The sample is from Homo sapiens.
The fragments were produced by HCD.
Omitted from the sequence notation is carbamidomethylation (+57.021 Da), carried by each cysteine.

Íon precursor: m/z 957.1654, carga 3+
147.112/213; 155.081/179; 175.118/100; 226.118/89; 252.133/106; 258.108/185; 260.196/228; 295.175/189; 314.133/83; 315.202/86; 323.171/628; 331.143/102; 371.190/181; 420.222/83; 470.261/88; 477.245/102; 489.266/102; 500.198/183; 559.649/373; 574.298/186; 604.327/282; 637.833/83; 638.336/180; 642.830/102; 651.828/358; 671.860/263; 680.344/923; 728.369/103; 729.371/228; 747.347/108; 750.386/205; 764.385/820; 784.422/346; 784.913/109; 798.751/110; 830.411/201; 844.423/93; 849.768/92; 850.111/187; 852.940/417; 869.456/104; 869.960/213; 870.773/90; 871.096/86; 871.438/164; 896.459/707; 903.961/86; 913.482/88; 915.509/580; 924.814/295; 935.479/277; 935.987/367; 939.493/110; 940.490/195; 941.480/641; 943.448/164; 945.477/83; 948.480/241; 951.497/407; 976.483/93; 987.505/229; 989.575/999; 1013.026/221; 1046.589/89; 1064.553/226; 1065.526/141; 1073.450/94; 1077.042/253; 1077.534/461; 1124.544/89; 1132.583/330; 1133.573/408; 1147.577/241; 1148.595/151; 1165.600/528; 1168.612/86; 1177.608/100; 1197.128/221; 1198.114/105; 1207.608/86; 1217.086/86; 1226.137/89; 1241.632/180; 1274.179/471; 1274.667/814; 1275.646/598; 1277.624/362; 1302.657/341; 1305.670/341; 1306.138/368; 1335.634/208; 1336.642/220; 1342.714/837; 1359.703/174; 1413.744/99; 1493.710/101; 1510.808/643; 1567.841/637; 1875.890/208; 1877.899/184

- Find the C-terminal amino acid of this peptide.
  Lysine, K.

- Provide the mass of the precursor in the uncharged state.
  The expression (m/z − 1.00728) × 3 evaluates to 2868.474 Da.

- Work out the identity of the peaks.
  y1 at 147.112, y2 at 260.196, y5 at 604.327, y10 at 1132.583, y12 at 1342.714, y12^2 at 671.860, y13 at 1413.744, y14 at 1510.808, y15 at 1567.841, y15^2 at 784.422, y16^2 at 852.940, y19^2 at 987.505, y23^2 at 1148.595, y24^2 at 1197.128, y26^2 at 1274.179, y29^3 at 924.814, b3 at 252.133, b4 at 323.171, b5 at 420.222, b6 at 477.245, b7 at 574.298, b9 at 728.369, b11 at 896.459, b13 at 1064.553, b14 at 1165.600, b15 at 1302.657, b15^2 at 651.828, b16^2 at 680.344, b18^2 at 764.385, b20^2 at 869.456, b22^2 at 948.480, b24^2 at 1077.042, b25^2 at 1133.573, b28^2 at 1305.670, y16-NH3^2 at 844.423, b14-H2O at 1147.577, b15-H2O^2 at 642.830, b21-H2O^2 at 903.961, b22-H2O^2 at 939.493, a4 at 295.175, a15 at 1274.667, prec-NH3^3 at 951.497, int. PG at 155.081, int. PGA at 226.118, int. QE at 258.108, int. QEL at 371.190, b20^2 13C at 869.960

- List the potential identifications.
  1. PPGAPGPPGPAPATHGPAPLSAQELSQEIK - 99%